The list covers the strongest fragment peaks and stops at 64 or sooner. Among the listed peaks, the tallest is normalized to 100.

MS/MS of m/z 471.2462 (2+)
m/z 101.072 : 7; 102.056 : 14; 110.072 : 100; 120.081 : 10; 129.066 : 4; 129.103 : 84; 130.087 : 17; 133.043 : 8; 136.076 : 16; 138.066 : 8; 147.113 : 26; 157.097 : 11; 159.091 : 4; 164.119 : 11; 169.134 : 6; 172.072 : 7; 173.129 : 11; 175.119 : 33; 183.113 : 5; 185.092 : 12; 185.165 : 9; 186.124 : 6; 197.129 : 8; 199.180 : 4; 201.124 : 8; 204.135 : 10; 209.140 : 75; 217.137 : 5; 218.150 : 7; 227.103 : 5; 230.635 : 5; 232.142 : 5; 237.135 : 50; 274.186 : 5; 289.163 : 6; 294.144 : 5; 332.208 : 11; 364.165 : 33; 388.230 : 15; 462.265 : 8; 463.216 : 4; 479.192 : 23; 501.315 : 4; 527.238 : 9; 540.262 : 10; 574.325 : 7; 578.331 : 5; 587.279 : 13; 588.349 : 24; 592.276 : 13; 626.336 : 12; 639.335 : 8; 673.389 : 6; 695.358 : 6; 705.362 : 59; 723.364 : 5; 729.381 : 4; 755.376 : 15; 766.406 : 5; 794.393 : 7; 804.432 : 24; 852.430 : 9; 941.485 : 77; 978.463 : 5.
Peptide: HVLIDC[Carbamidomethyl]GK [99%]
Elemental formula: C40H68N12O12S | Calculated mass: 940.4800 Da | Error: -2.3 ppm | Intensity explained: 60% | From protein: Metallo-beta-lactamase domain-containing protein (Tb07.13M20.130, Q57YC7) | Species: Trypanosoma brucei | Precursor neutral mass: 940.478 Da | Order not shown by the fragments: none
Peaks accounted for:
y1+	147.113
y2+	204.135
y3+	364.165
y4+	479.192
y5+	592.276
y6+	705.362
y7+	804.432
b2+	237.135
b5+	578.331
y1-H2O+	129.103
y1-NH3+	130.087
y2-H2O+	186.124
b3-H2O+	332.208
a2+	209.140
precursor+	941.485
imm. H	110.072
imm. C(cam)	133.043

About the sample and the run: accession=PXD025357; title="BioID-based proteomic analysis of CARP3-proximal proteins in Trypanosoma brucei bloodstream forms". The sample is from Trypanosoma brucei. For digestion, trypsin was used. The instrument used was Q Exactive. Peaks come from MaxQuant's processed lists, in which most multiply charged fragments are given as 1+.